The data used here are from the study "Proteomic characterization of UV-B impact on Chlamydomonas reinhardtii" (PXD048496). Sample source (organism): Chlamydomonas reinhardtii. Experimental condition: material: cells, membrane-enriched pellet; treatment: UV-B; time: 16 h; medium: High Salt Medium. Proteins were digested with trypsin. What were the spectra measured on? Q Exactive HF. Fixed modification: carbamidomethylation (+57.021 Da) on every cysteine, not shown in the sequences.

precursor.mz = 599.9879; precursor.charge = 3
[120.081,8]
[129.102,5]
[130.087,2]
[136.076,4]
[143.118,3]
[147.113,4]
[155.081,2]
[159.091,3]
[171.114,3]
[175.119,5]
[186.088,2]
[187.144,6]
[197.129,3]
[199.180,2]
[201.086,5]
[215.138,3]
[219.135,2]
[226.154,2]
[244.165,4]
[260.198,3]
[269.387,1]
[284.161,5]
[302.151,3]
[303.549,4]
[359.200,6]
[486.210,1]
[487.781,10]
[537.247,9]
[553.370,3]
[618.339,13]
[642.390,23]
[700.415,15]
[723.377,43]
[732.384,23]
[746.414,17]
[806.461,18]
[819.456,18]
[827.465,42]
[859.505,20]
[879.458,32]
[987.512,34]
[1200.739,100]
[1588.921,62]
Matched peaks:
* 147.113 = y1
* 618.339 = y6
* 732.384 = y7
* 879.458 = y8
* 723.377 = b8
* 129.102 = y1-H2O
* 130.087 = y1-NH3
* 120.081 = immonium F
Leading candidate: GGTSHLGLPVFNTVAEAK - 90%
Chemical formula: C80H128N22O25
Mass error: -0.1 ppm
Share of listed intensity explained: 23%
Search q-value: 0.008
From protein: Succinate--CoA ligase [ADP-forming] subunit alpha, mitochondrial (CHLRE_03g193850v5, A8IWJ8)
Taxon: Chlamydomonas reinhardtii
Order not shown by the fragments: G1-L8, P9-V10, T13-A17